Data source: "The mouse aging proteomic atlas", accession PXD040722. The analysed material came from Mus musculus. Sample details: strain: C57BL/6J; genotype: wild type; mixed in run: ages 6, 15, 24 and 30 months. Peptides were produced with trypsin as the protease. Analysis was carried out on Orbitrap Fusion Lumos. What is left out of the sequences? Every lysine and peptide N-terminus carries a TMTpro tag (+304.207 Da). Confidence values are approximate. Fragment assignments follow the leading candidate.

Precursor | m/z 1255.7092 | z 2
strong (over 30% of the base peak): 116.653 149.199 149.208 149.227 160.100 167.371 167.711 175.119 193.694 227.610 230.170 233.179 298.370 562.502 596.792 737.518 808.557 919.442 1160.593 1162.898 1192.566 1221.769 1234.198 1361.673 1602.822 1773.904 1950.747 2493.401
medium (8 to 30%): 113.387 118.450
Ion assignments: 175.119: y1; 919.442: y8; 1160.593: y10; 1773.904: y16; 737.518: b1; 808.557: b2; 1221.769: b6
Top hit: KATLQAEQLSNELATER
Match confidence: 0.90
Other contenders: none close
Modifications: only the fixed ones
Molecular formula: C95[13C]14H186N26[15N]4O36
Calculated mass: 2509.3997 Da
Explained intensity: 27%
Bonds covered: 6 of 16
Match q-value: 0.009
From protein: Myosin-11 (Myh11, O08638)